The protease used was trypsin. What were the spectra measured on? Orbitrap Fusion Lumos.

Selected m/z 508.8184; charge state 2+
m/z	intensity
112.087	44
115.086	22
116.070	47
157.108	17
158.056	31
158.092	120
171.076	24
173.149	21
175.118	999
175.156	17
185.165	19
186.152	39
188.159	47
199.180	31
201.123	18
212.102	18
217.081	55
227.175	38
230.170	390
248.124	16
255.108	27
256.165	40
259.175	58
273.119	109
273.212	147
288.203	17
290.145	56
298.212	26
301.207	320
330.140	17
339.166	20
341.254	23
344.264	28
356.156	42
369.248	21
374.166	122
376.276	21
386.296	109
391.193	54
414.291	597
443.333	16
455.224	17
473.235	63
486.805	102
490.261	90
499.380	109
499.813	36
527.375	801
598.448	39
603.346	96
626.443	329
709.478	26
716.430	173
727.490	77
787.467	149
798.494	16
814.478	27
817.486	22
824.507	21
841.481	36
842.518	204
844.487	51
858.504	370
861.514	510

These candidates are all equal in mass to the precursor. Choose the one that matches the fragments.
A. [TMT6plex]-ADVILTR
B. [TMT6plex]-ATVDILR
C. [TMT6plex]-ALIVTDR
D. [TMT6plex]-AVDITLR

The answer is [TMT6plex]-ALIVTDR, option C. Totals of matched b and y ions: 4 for A, 5 for B, 12 for C and 5 for D.

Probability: 0.99
Ion assignments:
R-NH3 immonium 112.09
y1-H2O 157.11
y1-NH3 158.09
y1 175.12
internal LI-CO 199.18
internal VT 201.12
internal TD 217.08
internal LI 227.18
cleaved tag 230.17
y2-NH3 273.12
a1 273.21
y2 290.15
b1 301.21
y3-NH3 374.17
a2 386.30
y3 391.19
b2 414.29
y4-NH3 473.24
y4 490.26
a3 499.38
prec-H2O^2+ 499.81
b3 527.38
a4 598.45
y5 603.35
b4 626.44
b5-H2O 709.48
y6 716.43
b5 727.49
b6-H2O 824.51
b6 842.52